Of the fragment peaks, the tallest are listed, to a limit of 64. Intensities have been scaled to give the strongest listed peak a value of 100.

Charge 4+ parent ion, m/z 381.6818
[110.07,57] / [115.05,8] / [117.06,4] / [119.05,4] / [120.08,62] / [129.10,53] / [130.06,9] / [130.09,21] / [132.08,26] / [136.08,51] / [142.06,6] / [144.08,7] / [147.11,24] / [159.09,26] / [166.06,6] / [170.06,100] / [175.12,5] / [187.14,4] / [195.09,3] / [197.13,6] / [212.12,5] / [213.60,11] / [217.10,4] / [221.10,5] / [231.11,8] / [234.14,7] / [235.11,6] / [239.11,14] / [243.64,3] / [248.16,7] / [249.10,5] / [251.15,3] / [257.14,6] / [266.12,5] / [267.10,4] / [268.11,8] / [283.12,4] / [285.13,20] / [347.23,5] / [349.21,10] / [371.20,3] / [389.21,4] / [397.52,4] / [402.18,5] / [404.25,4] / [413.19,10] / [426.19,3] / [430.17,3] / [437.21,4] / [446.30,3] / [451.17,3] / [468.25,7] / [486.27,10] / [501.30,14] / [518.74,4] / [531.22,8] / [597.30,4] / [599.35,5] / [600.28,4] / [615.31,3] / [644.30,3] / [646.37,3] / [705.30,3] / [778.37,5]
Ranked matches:
1) WFHQFYEHTTK [99%]
Mods: none
Molecular formula: C74H94N18O18
Mass error: -0.8 ppm
Matched intensity: 57%
Cleavages seen: 7 of 10
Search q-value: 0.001
From protein: NDUFA10 (MEDL_625, A0A8S3PP27)
Measured neutral mass: 1522.698 Da
Order not fixed by the main ion series: W1-F2, H3-F5
Marked peaks: 110.07 is immonium H, 120.08 is immonium F, 129.10 is y1-H2O, 130.09 is y1-NH3, 136.08 is immonium Y, 147.11 is y1, 159.09 is immonium W, 221.10 is int HT-H2O, 239.11 is int HT, 243.64 is y4²⁺, 248.16 is y2, 257.14 is int FH-CO, 266.12 is int HQ, 285.13 is int FH, 349.21 is y3, 397.52 is y9³⁺, 413.19 is int FHQ, 426.19 is b9³⁺, 430.17 is int YEH, 468.25 is y4-H2O, 486.27 is y4, 518.74 is y8-NH3²⁺, 531.22 is int YEHT, 597.30 is y5-H2O, 615.31 is y5, 778.37 is y6

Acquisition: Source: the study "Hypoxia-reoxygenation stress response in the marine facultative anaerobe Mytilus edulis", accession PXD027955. Sampled organism(s): Mytilus edulis. Conditions of this sample: material: digestive gland mitochondria; extract: phosphoprotein enrichment; treatment: normoxic control. Protease: trypsin. Analysis was carried out on Q Exactive.